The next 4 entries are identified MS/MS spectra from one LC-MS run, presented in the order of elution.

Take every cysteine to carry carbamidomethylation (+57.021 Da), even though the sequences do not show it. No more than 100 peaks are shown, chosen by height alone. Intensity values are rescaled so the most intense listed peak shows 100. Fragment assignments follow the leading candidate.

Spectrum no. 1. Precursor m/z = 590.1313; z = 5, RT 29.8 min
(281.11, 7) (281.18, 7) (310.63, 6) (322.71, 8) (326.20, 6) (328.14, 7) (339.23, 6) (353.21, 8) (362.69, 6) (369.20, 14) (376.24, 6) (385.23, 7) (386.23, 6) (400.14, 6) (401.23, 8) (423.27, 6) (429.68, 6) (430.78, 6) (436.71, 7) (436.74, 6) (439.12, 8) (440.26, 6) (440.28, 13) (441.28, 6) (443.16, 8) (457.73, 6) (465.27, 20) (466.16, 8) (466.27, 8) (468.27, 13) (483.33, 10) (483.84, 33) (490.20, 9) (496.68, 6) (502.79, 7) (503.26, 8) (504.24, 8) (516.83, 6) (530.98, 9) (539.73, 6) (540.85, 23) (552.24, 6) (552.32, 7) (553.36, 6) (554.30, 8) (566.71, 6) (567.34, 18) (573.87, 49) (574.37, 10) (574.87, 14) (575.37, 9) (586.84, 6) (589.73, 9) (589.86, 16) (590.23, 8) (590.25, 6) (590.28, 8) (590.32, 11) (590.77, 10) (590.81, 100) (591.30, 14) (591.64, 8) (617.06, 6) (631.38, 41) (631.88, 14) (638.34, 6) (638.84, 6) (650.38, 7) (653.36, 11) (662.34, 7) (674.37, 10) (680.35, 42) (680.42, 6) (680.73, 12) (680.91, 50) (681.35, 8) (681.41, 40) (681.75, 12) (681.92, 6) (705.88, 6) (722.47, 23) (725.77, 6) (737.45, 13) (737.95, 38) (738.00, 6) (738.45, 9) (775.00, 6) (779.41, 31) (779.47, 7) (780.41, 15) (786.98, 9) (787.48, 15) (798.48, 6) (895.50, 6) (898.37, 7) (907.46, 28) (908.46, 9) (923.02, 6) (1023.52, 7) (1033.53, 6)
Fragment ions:
- 281.18: y2
- 722.47: y6
- 573.87: y10 2+
- 631.38: y11 2+
- 786.98: y14 2+
- 465.27: b4
- 552.32: b5
- 680.35: b6
- 779.41: b7
- 907.46: b8
- 502.79: b9 2+
- 638.34: b12 2+
- 662.34: b6-H2O
- 680.91: y19 3+ or y12 2+
- 737.45: y13 2+ or b14 2+
- 466.16: b4 13C
- 908.46: b8 13C
Call: IDHVSQVQPVDGVVLVDPDLVKGKKVY (99%)
Species: Homo sapiens

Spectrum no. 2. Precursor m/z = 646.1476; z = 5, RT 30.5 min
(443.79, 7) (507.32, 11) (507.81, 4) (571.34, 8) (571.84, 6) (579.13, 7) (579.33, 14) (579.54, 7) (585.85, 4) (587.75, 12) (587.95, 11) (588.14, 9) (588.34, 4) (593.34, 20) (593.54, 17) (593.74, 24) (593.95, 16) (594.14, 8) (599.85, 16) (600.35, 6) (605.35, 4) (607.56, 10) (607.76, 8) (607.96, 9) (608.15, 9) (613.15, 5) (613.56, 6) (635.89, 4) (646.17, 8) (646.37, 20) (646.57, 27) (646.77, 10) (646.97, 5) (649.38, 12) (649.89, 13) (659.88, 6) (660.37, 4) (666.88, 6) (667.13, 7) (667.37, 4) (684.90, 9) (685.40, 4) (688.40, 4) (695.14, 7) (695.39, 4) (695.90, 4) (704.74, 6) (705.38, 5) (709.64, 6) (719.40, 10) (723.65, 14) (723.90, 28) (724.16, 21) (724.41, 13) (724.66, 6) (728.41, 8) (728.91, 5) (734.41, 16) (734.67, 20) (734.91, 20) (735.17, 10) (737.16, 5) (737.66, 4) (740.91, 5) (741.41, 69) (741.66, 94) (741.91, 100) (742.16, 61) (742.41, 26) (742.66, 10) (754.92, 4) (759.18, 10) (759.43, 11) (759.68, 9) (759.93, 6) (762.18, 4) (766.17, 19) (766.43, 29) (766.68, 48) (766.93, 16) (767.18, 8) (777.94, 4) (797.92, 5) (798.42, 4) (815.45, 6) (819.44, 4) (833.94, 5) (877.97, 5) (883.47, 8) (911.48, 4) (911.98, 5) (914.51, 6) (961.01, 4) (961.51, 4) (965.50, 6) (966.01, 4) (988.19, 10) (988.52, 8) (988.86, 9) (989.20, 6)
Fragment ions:
- 815.45: b8
- 914.51: b9
- 507.32: b10 2+
- 571.34: b11 2+
- 599.85: b12 2+
- 649.38: b13 2+
- 684.90: b14 2+
- 741.41: b7-NH3
Call: VGSKTREGVVQGVASVAEKTKEQASHLGGAVF (90%)
Species: Homo sapiens

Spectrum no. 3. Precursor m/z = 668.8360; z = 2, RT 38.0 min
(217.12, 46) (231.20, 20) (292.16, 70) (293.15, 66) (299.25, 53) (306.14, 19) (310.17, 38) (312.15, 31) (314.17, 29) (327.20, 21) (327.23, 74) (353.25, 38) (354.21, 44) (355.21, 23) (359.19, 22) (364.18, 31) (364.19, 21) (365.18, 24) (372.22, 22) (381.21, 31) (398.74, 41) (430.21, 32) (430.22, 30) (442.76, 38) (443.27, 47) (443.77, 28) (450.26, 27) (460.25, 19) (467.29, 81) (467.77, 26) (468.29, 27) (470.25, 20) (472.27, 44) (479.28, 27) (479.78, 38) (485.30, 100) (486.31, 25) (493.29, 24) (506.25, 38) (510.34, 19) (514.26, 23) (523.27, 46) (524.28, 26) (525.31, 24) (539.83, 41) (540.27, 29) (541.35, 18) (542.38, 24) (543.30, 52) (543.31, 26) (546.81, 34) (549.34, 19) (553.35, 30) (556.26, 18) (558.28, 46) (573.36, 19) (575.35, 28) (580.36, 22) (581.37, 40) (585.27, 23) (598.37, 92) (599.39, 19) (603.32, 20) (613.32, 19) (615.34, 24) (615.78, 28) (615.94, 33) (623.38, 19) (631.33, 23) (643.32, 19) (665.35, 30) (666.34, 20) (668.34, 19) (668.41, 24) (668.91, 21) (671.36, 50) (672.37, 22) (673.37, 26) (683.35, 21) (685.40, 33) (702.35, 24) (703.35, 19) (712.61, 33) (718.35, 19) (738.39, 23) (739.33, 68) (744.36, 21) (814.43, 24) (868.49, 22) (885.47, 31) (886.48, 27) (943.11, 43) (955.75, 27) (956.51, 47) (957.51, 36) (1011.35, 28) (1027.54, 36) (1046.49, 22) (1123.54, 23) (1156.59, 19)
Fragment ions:
- 310.17: y2
- 381.21: y3
- 523.27: y5
- 739.33: y7
- 1123.54: y11
- 327.23: b4
- 485.30: b6
- 598.37: b7
- 685.40: b8
- 814.43: b9
- 885.47: b10
- 956.51: b11
- 1027.54: b12
- 292.16: y2-H2O
- 364.19: y3-NH3
- 467.29: b6-H2O
- 580.36: b7-H2O
- 486.31: b6 13C
- 599.39: b7 13C
- 957.51: b11 13C
Call: GGVISAISEAAAQY (99%)
Species: Homo sapiens

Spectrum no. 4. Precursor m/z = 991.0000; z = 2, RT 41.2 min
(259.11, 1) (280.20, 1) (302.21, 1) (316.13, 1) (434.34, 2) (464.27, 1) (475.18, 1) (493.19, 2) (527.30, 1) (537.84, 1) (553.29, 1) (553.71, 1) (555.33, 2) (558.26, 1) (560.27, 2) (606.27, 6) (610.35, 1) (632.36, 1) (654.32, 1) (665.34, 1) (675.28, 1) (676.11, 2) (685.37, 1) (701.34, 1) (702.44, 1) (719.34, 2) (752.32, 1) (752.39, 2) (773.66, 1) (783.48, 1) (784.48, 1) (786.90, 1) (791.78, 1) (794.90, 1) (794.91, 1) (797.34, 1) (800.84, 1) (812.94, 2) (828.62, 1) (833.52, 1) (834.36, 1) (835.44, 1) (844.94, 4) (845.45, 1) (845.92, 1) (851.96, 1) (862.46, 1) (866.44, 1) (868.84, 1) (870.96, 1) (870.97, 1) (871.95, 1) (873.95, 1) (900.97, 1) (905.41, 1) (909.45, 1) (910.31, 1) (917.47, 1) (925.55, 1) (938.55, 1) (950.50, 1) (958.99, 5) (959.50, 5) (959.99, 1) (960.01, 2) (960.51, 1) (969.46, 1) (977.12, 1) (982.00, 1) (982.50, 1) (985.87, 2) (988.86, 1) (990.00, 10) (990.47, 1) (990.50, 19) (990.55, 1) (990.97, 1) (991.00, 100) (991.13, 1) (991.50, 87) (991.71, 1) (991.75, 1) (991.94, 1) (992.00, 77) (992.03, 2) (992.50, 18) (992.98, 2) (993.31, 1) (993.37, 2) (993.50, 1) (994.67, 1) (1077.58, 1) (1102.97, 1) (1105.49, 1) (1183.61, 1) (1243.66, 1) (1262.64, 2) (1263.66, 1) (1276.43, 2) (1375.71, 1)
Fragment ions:
- 464.27: y5
- 1077.58: y10
- 1262.64: y12
- 1375.71: y13
- 493.19: b4
- 606.27: b5
- 719.34: b6
- 702.44: y7-H2O
- 259.11: b2-H2O
- 475.18: b4-H2O
- 701.34: b6-H2O
- 1243.66: b11-H2O
- 982.00: p-H2O 2+
- 1263.66: y12 13C
Call: (+42.01)-SM(+15.99)TDLLNAEDIKKAVGAF (99%)
Species: Homo sapiens

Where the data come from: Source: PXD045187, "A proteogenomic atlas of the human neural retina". Sample organism: Homo sapiens. Experimental condition: material: neural retina; clinical group: healthy (no visual impairment). Protease used: chymotrypsin. MS used: timsTOF Pro 2. Fragment masses are of low resolution, good to about 0.5 m/z.